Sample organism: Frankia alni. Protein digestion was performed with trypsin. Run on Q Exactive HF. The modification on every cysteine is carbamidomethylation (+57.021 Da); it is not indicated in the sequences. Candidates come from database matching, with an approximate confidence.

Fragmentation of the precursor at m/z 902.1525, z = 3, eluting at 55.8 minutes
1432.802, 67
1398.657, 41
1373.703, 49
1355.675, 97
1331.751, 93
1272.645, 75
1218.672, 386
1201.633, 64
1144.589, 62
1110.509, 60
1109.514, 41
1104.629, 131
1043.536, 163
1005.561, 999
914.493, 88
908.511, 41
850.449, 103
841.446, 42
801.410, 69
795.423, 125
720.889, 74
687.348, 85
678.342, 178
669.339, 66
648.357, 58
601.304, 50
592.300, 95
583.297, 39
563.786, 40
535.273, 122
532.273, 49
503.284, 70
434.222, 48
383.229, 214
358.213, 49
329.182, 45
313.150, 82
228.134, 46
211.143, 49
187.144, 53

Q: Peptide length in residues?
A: Its length is 27 residues.

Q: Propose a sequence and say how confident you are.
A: STGGTKPATLETGATINVPLFITTGEK (high, 99%)

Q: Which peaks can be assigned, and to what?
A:
434.222  y4
535.273  y5 +T
648.357  y6 +I
795.423  y7 +F
908.511  y8 +L
1005.561  y9 +P
503.284  y9²⁺
1104.629  y10 +V
1218.672  y11 +N
1331.751  y12 +I
1432.802  y13 +T
532.273  b6
801.410  b9 +PAT
914.493  b10 +L
1043.536  b11 +E
1144.589  b12 +T
601.304  b13²⁺ +G
1272.645  b14 +A
1373.703  b15 +T
687.348  b15²⁺
850.449  b18²⁺ +INV
1201.633  y11-NH3
563.786  b12-H2O²⁺
592.300  b13-H2O²⁺
1355.675  b15-H2O
678.342  b15-H2O²⁺
841.446  b18-H2O²⁺
211.143  int PL
228.134  int IN
329.182  int TIN
358.213  int PLF
383.229  int PATL